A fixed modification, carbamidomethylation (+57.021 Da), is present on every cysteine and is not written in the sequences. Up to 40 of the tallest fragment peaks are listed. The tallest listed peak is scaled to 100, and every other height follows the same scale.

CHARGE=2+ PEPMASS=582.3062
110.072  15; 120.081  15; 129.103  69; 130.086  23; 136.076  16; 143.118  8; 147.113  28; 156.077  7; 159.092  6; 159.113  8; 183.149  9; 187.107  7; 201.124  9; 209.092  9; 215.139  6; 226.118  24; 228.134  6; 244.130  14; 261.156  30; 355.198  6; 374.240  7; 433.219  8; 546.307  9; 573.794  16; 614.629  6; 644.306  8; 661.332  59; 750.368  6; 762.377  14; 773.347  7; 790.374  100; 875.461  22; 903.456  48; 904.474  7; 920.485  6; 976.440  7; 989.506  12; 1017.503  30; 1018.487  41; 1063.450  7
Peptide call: RFELDELNK, 99%
Modifications: none
Calculated monoisotopic mass: 1162.5982 Da
Mass error: -0.3 ppm
Share of listed intensity explained: 71%
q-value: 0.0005
Taxon: Saccharomyces cerevisiae
Observed mass: 1162.598 Da
Order not shown by the fragments: R1-E3
Labelled peaks: 147.113 y1; 261.156 y2; 374.240 y3; 433.219 b3; 546.307 b4; 661.332 b5; 790.374 b6; 903.456 b7; 1017.503 b8; 129.103 y1-H2O; 130.086 y1-NH3; 244.130 y2-NH3; 644.306 b5-NH3; 773.347 b6-NH3; 762.377 a6; 875.461 a7; 989.506 a8; 573.794 parent-NH3++; 228.134 internal LN; 120.081 immonium F

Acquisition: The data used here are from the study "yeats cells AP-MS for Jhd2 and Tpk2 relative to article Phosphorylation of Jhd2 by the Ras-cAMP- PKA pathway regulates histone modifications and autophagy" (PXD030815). The sample was taken from Saccharomyces cerevisiae. Sample details: material: affinity-purified protein complexes from cell lysate; medium: YPD rich medium; time: grown to OD600 1.0; extract: anti-FLAG or IgG bead affinity purification, on-bead trypsin digest. Digest: trypsin. Instrument used: Q Exactive HF. Fragmentation used: HCD.